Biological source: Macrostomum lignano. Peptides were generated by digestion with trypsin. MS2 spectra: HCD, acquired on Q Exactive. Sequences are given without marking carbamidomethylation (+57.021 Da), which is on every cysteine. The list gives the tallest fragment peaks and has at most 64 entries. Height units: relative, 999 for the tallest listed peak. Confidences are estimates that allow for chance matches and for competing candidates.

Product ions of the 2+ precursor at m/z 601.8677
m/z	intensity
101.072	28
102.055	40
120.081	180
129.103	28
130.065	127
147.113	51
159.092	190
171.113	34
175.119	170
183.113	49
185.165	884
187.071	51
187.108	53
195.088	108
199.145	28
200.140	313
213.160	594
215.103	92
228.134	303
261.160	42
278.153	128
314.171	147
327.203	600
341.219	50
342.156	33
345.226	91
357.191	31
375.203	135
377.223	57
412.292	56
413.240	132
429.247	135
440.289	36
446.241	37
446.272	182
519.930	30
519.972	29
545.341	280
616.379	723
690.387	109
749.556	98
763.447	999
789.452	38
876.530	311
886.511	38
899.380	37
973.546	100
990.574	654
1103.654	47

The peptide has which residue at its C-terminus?
The residue is arginine (R).

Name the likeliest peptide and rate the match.
* VLNLFAVTGIR, confident

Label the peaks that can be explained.
175.119 y1 +R; 345.226 y3 +GI; 446.272 y4 +T; 545.341 y5 +V; 616.379 y6 +A; 763.447 y7 +F; 876.530 y8 +L; 990.574 y9 +N; 1103.654 y10 +L; 213.160 b2 +VL; 327.203 b3 +N; 440.289 b4 +L; 429.247 y4-NH3; 973.546 y9-NH3; 185.165 a2; 412.292 a4; 171.113 int(AV); 200.140 int(LN-CO); 228.134 int(LN); 261.160 int(LF); 341.219 int(LNL); 375.203 int(NLF); 446.241 int(NLFA); 120.081 immonium F
Further peaks fit a co-eluting peptide: GHFGQWGELVDVVVMK, 3+, precursor 600.97. Ions: 147.113 y1; 195.088 b2; 278.153 y2; 342.156 b3; 377.223 y3; 690.387 y6; 789.452 y7; 899.380 b8